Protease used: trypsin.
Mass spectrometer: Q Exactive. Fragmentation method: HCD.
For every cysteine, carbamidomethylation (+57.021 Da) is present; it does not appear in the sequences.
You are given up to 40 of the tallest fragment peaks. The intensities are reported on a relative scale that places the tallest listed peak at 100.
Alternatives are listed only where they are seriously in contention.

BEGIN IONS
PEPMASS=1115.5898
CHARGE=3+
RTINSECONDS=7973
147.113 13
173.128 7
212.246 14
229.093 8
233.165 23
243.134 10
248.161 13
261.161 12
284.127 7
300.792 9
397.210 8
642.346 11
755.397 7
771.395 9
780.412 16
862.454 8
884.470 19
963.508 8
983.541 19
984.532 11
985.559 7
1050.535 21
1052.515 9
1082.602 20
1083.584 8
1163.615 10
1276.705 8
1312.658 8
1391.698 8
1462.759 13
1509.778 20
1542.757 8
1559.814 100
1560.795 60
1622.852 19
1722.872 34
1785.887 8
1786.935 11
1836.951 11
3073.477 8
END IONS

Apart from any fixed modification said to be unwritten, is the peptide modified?
Negative.

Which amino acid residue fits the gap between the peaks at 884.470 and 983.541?
Observed 99.071, residue mass 99.068, matched to valine (V).

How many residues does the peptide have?
A total of 31 residues.

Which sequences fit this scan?
KEVGDIEIVVNNAGAIYPADLLSTKDEEITK (0.99)

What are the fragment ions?
147.113 -> y1, 248.161 -> y2, 862.454 -> y7, 963.508 -> y8, 1050.535 -> y9, 1163.615 -> y10, 1276.705 -> y11, 1462.759 -> y13, 1559.814 -> y14, 780.412 -> y14++, 1722.872 -> y15, 642.346 -> b6, 771.395 -> b7, 884.470 -> b8, 983.541 -> b9, 1082.602 -> b10, 1509.778 -> b15, 755.397 -> b15++, 1622.852 -> b16, 397.210 -> b4-NH3, 229.093 -> int(NN), 243.134 -> int(IE)

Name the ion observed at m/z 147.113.
That's y1 at m/z 147.113, in other words the last residue (K), charge 1+.

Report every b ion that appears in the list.
b6, b7, b8, b9, b10, b15 and b16.

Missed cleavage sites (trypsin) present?
Uncut after K1 and K25; total 2.